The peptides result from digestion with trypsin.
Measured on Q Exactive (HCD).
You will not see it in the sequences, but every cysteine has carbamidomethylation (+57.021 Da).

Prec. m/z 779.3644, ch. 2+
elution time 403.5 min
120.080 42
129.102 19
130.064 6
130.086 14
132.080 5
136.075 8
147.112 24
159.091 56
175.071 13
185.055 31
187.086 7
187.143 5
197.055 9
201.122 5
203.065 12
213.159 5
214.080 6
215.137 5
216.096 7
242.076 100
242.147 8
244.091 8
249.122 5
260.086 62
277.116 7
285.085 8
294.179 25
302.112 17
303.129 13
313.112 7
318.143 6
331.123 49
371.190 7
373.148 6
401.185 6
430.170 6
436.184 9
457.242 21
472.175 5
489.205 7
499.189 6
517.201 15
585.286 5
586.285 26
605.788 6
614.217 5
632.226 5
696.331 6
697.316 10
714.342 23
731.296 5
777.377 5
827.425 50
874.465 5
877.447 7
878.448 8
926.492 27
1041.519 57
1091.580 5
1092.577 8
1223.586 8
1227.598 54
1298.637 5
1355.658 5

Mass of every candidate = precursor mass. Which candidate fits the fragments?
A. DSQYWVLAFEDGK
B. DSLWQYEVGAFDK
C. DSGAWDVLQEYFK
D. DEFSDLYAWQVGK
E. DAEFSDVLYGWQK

C
Looking at matched b and y ions, we get 6 for A, 3 for B, 17 for C, 1 for D and 1 for E.

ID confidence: 0.99
Peaks accounted for:
242.076,b3-H2O
260.086,b3
1041.519,y8
159.091,Imm-W
1227.598,y9
827.425,y6
331.123,b4
120.080,Imm-F
185.055,b2-H2O
926.492,y7
586.285,y4
294.179,y2
147.112,y1
714.342,y5
457.242,y3
129.102,y1-H2O
302.112,WD internal
517.201,b5
130.086,y1-NH3
175.071,a2
303.129,a4
203.065,b2
697.316,y5-NH3
136.075,Imm-Y
242.147,LQ internal
371.190,LQE internal
313.112,b4-H2O
489.205,a5
216.096,SGA internal
696.331,y5-H2O
430.170,GAWD internal
373.148,AWD internal
605.788,y9-NH3++
499.189,b5-H2O
632.226,b6
1355.658,y11
731.296,b7
213.159,VL internal
1298.637,y10
614.217,b6-H2O